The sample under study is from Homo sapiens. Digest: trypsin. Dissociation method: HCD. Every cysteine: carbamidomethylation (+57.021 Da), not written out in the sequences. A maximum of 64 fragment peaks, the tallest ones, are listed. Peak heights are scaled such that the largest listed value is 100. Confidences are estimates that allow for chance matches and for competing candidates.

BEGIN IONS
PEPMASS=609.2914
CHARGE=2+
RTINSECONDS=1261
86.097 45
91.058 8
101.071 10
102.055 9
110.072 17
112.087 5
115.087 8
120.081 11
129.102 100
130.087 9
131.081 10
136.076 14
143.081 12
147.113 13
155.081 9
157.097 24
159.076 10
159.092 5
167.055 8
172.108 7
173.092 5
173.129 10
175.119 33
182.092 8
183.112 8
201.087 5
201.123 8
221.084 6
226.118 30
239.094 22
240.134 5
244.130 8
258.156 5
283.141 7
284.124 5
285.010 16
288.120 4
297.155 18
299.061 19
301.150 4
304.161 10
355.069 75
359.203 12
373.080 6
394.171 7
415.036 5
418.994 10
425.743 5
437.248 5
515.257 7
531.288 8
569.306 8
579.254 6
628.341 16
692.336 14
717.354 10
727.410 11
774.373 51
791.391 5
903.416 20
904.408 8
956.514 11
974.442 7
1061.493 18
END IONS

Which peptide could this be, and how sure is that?
* (carb)-ISAEGGEQVER, 99%

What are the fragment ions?
129.102 a1; 774.373 y7; 86.097 imm L/I; 175.119 y1; 226.118 b2-H2O; 157.097 b1; 903.416 y8; 297.155 b3-H2O; 1061.493 y10; 304.161 y2; 717.354 y6; 101.071 imm Q; 131.081 internal-SA-CO; 159.076 internal-SA; 102.055 imm E; 244.130 b2; 531.288 y4; 974.442 y9; 173.092 internal-AE-CO; 201.087 internal-AE; 112.087 imm R-NH3; 288.120 internal-SAE

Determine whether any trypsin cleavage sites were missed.
Zero.